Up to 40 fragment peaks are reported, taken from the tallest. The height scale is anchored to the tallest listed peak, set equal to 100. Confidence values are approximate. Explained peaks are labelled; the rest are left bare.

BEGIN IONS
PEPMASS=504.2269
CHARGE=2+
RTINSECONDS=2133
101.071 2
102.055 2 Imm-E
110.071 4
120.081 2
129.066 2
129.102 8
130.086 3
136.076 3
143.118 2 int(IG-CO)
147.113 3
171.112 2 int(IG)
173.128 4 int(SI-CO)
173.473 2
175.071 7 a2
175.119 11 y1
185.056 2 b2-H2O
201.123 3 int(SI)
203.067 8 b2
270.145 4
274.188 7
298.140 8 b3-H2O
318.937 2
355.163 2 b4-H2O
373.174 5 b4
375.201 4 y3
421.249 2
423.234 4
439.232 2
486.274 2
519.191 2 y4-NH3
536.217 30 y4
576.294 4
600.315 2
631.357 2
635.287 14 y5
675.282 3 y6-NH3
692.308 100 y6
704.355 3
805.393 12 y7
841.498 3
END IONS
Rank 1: DSIGVC[+58.0055]AER
Confidence: 0.99
Not ruled out: nothing close
Backbone bonds with an ion: 6 of 8
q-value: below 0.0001
From protein: Cytokine receptor-like factor 3 (Crlf3, Q9Z2L7)
Observed mass: 1006.439 Da
Order not fixed by the main ion series: D1-S2, A7-E8

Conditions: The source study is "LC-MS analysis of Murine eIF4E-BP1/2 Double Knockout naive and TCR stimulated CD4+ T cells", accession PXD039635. Taxonomy: Mus musculus. The sample: material: CD4+ T cells. Peptides were generated by digestion with trypsin. Spectrometer: Orbitrap Fusion.